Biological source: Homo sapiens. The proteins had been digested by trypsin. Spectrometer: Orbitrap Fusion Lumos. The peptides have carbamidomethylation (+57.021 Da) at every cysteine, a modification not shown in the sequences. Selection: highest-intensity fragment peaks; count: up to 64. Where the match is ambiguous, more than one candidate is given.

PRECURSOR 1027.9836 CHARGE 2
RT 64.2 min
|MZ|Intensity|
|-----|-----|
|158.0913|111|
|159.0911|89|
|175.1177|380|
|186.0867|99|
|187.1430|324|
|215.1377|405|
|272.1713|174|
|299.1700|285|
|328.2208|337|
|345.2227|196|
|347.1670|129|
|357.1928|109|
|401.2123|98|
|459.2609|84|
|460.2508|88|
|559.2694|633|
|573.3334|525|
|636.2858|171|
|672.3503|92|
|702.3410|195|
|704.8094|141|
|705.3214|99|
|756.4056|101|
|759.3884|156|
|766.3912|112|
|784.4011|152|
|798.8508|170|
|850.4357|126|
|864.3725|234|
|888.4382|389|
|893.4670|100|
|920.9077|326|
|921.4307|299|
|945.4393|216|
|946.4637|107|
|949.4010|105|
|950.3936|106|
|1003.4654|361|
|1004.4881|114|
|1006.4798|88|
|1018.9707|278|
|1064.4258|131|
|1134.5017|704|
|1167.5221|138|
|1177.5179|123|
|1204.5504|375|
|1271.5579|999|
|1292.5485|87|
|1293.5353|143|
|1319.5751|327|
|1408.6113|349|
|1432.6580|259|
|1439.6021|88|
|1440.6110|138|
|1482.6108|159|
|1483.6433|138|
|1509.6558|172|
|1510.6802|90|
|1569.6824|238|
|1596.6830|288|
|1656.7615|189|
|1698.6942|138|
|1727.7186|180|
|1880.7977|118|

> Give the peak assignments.
175.1177 y1+ | 347.1670 y3+ | 460.2508 y4+ | 573.3334 y5+ | 759.3884 y7+ | 888.4382 y8+ | 1003.4654 y9+ | 1134.5017 y10+ | 1271.5579 y11+ | 636.2858 y11++ | 1408.6113 y12+ | 704.8094 y12++ | 1509.6558 y13+ | 1596.6830 y14+ | 798.8508 y14++ | 1727.7186 y15+ | 864.3725 y15++ | 920.9077 y16++ | 215.1377 b2+ | 328.2208 b3+ | 459.2609 b4+ | 784.4011 b7+ | 1167.5221 b10+ | 1482.6108 b13+ | 158.0913 y1-NH3+ | 766.3912 b7-H2O+ | 187.1430 a2+ | 756.4056 a7+ | 1018.9707 parent-H2O++

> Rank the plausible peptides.
* TIIMSTHHMDEADLLGDR (confident)
Likely also present: NALVSHLDGTTPVCEDIGR, charge 2, m/z 1027.50; its peaks: 186.0867 b2+ | 299.1700 b3+ | 345.2227 y3+ | 850.4357 b8+ | 945.4393 y8+ | 1204.5504 y11+ | 1319.5751 y12+ | 1432.6580 y13+ | 1656.7615 y15+